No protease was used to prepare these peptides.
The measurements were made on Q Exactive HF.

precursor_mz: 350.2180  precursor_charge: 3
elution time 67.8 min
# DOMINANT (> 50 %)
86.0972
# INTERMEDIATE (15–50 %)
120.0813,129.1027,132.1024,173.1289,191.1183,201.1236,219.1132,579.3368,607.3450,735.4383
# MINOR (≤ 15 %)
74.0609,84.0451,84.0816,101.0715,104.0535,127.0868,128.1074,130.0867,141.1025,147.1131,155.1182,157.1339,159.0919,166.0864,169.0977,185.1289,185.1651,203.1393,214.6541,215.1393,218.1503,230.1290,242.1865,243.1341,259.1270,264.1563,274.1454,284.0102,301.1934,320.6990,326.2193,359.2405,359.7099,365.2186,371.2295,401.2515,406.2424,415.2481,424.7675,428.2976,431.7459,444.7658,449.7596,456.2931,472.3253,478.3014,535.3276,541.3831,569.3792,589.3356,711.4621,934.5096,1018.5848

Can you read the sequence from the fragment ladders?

Precursor m/z = 350.2180, charge = 3+, neutral mass = 1047.632 Da.

Series: y; read from: C-terminus; start: water plus a proton (19.018):
y1 147.1131: +128.0953 = K
y2 218.1503: +71.0372 = A
y3 365.2186: +147.0683 = F
y4 478.3014: +113.0828 = L/I
y5 607.3450: +129.0436 = E
y6 735.4383: +128.0933 = K
Delta mass, final y ion to intact peptide (MH+): 313.20 = residues left unassigned

From these steps alone: {313.20}KELFAK. Each L may be isoleucine.

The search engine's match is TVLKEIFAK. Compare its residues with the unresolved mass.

313.20 Da is TVL, whose residues add up to 313.200.
Calculated mass 1047.633 Da; observed 1047.632 Da.

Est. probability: 99%
Annotation:
y1: 147.1131
y1²⁺: 74.0609
y2: 218.1503
y3: 365.2186
y4: 478.3014
y5: 607.3450
y6: 735.4383
y7²⁺: 424.7675
b2: 201.1236
y1-H2O: 129.1027
y1-NH3: 130.0867
y5-H2O: 589.3356
y6-NH3²⁺: 359.7099
a2: 173.1289
FA-CO internal: 191.1183
EI-CO internal: 215.1393
FA internal: 219.1132
LK internal: 242.1865
EI internal: 243.1341
LKE internal: 371.2295
Imm-E-H2O: 84.0451
Imm-K-NH3: 84.0816
Imm-L/I: 86.0972
Imm-F: 120.0813